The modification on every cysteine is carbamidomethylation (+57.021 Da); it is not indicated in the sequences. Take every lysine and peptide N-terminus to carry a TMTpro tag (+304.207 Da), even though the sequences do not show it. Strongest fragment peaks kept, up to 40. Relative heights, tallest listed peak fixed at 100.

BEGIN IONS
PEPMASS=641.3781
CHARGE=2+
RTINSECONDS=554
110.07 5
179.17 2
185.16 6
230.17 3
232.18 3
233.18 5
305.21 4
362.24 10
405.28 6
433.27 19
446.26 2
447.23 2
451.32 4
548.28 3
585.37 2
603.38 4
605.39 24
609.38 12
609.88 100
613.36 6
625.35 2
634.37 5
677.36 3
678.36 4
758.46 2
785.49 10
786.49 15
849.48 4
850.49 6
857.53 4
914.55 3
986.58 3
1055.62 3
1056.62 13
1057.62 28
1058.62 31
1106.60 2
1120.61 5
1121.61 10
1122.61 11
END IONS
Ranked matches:
- GAPM[Oxidation]PGK (0.80)
- GAP[Oxidation]MPGK (0.15)
The doubt is over which residue is modified.
Peak labels for the first candidate: 305.21 (cleaved tag), 362.24 (b1), 405.28 (a2), 433.27 (b2), 451.32 (y1), 605.39 (y3), 609.38 (parent-CH4SO^2), 613.36 (b4-CH4SO), 677.36 (b4), 785.49 (y5-CH4SO), 849.48 (y5)

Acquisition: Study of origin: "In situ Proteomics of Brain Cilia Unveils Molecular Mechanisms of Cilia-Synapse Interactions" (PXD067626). Sample: Mus musculus. Sample details: extract: streptavidin-enriched biotinylated proteins; fraction: fraction 6. Enzyme: trypsin. Tandem mass spectra were obtained by HCD.